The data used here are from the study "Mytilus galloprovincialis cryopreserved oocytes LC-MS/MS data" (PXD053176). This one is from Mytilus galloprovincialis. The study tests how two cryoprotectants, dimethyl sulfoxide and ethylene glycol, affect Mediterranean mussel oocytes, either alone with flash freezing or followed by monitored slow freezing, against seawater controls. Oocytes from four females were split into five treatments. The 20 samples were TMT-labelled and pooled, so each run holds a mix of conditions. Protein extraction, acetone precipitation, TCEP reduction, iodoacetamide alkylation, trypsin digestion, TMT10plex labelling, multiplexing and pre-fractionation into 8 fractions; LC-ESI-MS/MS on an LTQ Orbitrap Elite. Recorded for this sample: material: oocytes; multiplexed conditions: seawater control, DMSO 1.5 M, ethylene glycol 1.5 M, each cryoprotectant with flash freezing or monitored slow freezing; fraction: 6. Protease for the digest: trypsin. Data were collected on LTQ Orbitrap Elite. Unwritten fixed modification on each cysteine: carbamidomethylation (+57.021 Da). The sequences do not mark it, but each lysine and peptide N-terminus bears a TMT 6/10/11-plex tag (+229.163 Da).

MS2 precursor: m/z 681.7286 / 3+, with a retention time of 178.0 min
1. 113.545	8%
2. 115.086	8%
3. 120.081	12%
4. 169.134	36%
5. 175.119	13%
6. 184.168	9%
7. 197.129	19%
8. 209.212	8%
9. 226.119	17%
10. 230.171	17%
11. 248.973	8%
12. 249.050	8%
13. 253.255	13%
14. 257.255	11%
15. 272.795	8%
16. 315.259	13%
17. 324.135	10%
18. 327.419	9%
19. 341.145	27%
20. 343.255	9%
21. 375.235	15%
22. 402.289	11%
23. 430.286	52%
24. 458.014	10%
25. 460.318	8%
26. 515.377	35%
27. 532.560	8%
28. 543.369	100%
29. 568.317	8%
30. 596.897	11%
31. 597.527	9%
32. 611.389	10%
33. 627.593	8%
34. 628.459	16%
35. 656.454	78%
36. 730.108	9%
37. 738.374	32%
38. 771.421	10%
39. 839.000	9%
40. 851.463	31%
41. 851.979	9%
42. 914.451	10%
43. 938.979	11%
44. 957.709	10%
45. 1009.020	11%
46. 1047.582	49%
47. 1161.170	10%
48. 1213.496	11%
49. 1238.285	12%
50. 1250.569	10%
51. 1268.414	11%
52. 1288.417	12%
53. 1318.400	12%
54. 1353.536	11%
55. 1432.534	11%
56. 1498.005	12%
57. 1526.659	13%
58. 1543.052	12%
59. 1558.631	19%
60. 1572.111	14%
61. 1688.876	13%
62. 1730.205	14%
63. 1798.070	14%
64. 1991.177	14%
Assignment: ISILPQDPVIFSESLR
P(correct): 0.99
Runners-up: none found
PTMs: only the fixed ones; Mass error: +1.2 ppm; Matched intensity: 55%; Backbone bonds with an ion: 9 of 15; Precursor neutral mass: 2042.164 Da
Fragment ions:
  120.08 immonium F
  169.13 PV-CO internal
  175.12 y1+
  197.13 PV internal
  226.12 PQ internal
  230.17 intact tag
  315.26 a1+
  341.15 PQD internal
  343.26 b1+
  375.24 y3+
  402.29 a2+
  430.29 b2+
  515.38 a3+
  543.37 b3+
  628.46 a4+
  656.45 b4+
  738.37 y6+
  851.46 y7+
  1047.58 y9+